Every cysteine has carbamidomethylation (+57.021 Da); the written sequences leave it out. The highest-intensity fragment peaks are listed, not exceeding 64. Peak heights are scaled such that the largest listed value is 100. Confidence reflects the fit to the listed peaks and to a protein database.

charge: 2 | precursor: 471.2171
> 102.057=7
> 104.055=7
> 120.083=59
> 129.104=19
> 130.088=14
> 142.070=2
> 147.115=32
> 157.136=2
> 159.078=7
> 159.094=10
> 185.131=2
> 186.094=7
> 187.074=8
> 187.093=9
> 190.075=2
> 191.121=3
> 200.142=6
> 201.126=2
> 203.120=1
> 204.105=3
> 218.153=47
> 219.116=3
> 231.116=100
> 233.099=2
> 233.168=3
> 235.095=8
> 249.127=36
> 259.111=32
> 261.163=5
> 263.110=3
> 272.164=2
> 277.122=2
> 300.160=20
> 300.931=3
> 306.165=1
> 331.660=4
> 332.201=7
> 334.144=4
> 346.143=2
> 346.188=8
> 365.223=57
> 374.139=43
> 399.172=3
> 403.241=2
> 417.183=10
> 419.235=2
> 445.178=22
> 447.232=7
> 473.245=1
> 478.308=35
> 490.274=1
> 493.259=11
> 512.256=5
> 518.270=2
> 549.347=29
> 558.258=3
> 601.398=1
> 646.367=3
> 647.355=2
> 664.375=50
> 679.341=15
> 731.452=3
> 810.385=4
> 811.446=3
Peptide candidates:
#1 MMWFGGGR (confidence 95%)
Formula: C42H60N12O9S2
Backbone bonds with an ion: 4 of 7
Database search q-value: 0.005
Source protein: Protease HtpX homolog (htpX, A0A2R7ZVQ0)
Ions assigned: 104.055 -> Imm-M, 120.083 -> Imm-F, 159.094 -> Imm-W, 235.095 -> a2, 331.660 -> y6-NH3 2+, 346.188 -> y4, 493.259 -> y5, 679.341 -> y6, 810.385 -> y7

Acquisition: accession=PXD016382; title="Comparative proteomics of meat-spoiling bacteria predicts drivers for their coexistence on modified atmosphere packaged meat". Recorded for this sample: material: bacterial cells; medium: meat simulation medium; time: exponential growth phase. Enzyme used for proteolysis: trypsin. Which instrument and fragmentation? Q Exactive HF-X and HCD.